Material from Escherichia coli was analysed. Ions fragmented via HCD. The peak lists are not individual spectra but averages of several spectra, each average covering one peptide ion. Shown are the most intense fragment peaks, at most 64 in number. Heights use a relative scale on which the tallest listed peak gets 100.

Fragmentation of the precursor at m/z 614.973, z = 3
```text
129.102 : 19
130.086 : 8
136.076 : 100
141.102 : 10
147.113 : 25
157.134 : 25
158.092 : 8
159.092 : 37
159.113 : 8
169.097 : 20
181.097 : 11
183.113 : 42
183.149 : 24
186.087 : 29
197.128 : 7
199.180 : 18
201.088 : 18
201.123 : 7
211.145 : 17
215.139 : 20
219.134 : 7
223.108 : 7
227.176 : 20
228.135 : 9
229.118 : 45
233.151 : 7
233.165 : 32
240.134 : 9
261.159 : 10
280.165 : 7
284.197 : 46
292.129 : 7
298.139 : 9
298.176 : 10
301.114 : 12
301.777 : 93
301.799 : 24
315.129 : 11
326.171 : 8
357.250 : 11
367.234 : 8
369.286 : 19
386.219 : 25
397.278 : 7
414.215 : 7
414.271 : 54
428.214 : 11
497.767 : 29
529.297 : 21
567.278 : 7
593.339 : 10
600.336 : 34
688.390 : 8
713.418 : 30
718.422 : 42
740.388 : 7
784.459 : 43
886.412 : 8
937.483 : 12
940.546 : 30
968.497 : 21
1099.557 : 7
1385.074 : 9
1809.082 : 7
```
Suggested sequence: AEFLQAY[Phospho]GVAIADGPLK, 99%
Molecular formula: C82H128N19O27P
Intensity explained: 35%
Bonds covered: 9 of 16
Organism: Escherichia coli
Order taken from the database: A1-E2, F3-Y7, G8-V9, P15-L16
Fragment matches: 147.113 (y1), 357.250 (y3), 414.271 (y4), 529.297 (y5), 600.336 (y6), 713.418 (y7), 784.459 (y8), 940.546 (y10), 201.088 (b2), 129.102 (y1-H2O), 130.086 (y1-NH3), 228.135 (GVA internal), 284.197 (VAI internal), 136.076 (immonium Y)